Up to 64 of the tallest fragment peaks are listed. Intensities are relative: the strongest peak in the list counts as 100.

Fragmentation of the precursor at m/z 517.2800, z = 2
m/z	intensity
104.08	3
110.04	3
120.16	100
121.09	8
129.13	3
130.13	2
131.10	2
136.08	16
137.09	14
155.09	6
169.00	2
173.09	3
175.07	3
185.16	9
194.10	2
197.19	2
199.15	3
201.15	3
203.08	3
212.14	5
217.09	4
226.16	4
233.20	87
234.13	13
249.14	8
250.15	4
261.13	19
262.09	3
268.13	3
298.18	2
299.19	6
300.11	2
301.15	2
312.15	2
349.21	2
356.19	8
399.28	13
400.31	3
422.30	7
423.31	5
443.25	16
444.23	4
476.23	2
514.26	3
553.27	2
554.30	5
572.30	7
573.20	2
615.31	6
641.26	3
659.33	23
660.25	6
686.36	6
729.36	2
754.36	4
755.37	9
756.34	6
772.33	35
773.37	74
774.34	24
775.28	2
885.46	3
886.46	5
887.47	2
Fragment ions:
ion	m/z
a2	233.20
y7	773.37
y7 isotope	774.34
b2	261.13
y3	399.28
y1	185.16
y7-H2O	755.37
y6	686.36
y5	615.31
y8	886.46
y4	514.26
y3 isotope	400.31
y8 isotope	887.47
y2	298.18
Peptide call: FISATDTIR[Label:13C(6)15N(4)]
Assignment confidence: near certain
Other possibilities: none found
Modified residues: a heavy SILAC label on R9 | Elemental formula: C39[13C]6H74N8[15N]4O15 | Mass error: -2.4 ppm | Cleavages seen: 8 of 8 | Precursor neutral mass: 1032.545 Da

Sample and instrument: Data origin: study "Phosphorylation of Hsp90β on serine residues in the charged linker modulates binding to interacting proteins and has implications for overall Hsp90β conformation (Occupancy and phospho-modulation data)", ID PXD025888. The sample material stems from Homo sapiens. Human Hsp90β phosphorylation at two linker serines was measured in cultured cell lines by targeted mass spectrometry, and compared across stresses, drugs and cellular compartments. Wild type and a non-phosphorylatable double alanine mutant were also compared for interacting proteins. Acquisition was done on Orbitrap Fusion. Fragments were measured at unit resolution, so match them within 0.5 m/z.